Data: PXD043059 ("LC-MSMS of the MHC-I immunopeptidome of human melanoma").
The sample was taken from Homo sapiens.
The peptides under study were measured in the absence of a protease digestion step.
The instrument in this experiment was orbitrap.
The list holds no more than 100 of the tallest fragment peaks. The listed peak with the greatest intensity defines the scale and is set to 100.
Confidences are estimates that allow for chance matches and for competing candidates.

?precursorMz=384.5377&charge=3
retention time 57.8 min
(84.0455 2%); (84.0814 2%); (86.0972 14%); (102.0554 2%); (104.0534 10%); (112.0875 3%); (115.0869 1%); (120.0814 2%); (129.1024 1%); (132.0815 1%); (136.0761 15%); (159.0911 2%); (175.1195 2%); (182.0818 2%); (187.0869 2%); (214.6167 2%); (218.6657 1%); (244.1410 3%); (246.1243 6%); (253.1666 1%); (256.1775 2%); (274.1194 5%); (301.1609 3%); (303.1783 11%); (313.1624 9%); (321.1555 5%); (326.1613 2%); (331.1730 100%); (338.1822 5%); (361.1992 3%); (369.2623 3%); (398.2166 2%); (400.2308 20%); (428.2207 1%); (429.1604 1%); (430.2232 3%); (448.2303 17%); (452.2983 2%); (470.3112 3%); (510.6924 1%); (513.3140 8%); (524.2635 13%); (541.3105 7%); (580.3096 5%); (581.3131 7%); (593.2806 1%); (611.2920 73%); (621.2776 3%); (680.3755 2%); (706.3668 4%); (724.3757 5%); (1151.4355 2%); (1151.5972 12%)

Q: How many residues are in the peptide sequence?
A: It contains 9 residues.

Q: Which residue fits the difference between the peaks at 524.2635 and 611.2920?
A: With a residue mass of 87.0320, serine (S) matches the gap of 87.0285.

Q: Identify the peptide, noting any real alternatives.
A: RSSPLSWRY - very high

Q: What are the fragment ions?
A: 182.08: y1, 338.18: y2, 524.26: y3, 611.29: y4, 724.38: y5, 244.14: b2, 331.17: b3, 428.22: b4, 214.62: b4^2, 541.31: b5, 321.16: y2-NH3, 593.28: y4-H2O, 706.37: y5-H2O, 313.16: b3-H2O, 303.18: a3, 400.23: a4, 513.31: a5, 1151.60: parent, 246.12: internal SW-CO, 274.12: internal SW, 430.22: internal SWR, 86.10: immonium L/I, 112.09: immonium R-NH3, 136.08: immonium Y, 159.09: immonium W

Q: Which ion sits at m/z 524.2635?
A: Peak at m/z 524.2635, assigned y3: the last 3 residues (WRY), charge 1+.